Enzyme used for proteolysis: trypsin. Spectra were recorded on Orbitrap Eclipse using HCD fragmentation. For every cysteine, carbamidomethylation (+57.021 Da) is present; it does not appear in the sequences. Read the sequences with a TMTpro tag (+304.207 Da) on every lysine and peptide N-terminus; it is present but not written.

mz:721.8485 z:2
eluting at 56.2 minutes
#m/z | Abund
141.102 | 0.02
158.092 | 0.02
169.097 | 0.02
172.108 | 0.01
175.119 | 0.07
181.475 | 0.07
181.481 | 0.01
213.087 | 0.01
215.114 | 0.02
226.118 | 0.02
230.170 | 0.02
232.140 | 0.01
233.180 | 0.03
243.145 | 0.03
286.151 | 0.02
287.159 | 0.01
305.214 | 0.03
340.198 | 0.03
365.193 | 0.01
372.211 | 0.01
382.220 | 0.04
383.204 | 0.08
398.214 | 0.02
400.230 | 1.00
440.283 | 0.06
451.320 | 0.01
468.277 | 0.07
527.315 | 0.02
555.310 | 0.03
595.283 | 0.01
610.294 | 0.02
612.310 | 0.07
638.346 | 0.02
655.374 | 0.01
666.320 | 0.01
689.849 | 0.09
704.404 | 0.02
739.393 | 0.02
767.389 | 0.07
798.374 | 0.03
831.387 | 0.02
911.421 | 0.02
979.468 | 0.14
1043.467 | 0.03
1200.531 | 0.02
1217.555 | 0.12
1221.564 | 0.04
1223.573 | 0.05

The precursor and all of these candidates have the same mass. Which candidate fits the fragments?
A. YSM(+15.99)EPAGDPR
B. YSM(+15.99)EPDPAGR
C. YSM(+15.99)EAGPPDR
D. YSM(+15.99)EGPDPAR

The answer is B, YSM(+15.99)EPDPAGR.

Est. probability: 99%
Assignments:
| m/z | ion |
|---|---|
| 175.119 | y1 +R |
| 232.140 | y2 +G |
| 400.230 | y4 +PA |
| 612.310 | y6 +PD |
| 468.277 | b1 +Y |
| 555.310 | b2 +S |
| 831.387 | b4 +M(+15.99)E |
| 1043.467 | b6 +PD |
| 158.092 | y1-NH3 |
| 215.114 | y2-NH3 |
| 286.151 | y3-NH3 |
| 382.220 | y4-H2O |
| 383.204 | y4-NH3 |
| 595.283 | y6-NH3 |
| 911.421 | y9-CH4SO |
| 638.346 | b3-CH4SO |
| 767.389 | b4-CH4SO |
| 979.468 | b6-CH4SO |
| 440.283 | a1 |
| 527.315 | a2 |
| 689.849 | precursor-CH4SO²⁺ |
| 141.102 | internal-PA-CO |
| 169.097 | internal-PA |
| 213.087 | internal-PD |
| 226.118 | internal-PAG |
| 305.214 | whole tag |